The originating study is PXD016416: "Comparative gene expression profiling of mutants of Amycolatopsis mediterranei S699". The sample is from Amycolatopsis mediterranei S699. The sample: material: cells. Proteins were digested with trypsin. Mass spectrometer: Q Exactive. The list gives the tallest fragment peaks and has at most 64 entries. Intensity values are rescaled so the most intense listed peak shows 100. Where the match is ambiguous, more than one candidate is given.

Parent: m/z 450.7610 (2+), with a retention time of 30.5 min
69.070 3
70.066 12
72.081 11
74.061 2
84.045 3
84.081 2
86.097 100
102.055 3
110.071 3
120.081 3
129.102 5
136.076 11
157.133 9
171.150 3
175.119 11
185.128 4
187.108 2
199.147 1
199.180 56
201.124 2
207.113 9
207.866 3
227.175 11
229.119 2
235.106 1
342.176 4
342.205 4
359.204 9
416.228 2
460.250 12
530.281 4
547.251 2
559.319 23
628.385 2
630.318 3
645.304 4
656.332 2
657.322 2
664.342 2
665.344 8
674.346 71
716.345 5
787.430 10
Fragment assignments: y1 +R = 175.12, y3 +PS = 359.20, y4 +T = 460.25, y5 +V = 559.32, y6 +D = 674.35, y7 +I = 787.43, b2 +II = 227.18, b3 +D = 342.21, y3-NH3 = 342.18, y6-H2O = 656.33, y6-NH3 = 657.32, a2 = 199.18, internal-VT = 201.12, internal-ID = 229.12, Imm-P = 70.07, Imm-V = 72.08, Imm-T = 74.06, Imm-L/I = 86.10
Ranking:
1. IIDVTPSR	very high, 99%
Formula: C39H69N11O13; Mass error: -0.2 ppm; Matched intensity: 78%; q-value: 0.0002; Protein: Aspartokinase (RAM_45575, A0A9R0UE65); Residues: 113-120; Protein's organism: Amycolatopsis mediterranei; Residues whose order the peaks leave open: P6-S7